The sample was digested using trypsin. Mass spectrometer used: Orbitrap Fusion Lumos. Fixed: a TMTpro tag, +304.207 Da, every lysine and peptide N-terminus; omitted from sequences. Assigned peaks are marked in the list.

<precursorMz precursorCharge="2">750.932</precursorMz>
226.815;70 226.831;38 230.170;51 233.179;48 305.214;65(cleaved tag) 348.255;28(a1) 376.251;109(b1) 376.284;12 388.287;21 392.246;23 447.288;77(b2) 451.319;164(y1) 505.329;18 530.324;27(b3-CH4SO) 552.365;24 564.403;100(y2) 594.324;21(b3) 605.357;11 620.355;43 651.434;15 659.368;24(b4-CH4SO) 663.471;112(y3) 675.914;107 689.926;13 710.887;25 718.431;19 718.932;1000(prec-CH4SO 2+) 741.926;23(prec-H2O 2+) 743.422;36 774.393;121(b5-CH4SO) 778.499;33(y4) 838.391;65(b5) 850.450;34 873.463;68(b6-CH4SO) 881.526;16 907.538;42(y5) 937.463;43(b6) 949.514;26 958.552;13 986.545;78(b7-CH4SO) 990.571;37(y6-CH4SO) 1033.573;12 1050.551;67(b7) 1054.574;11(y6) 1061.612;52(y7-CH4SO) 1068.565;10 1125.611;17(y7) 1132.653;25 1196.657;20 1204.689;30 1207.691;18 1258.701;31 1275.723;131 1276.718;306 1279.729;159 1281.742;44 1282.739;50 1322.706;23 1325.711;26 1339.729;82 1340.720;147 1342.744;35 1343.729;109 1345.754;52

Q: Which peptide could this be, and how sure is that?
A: AAM(ox)EDVLK
Confidence: 99%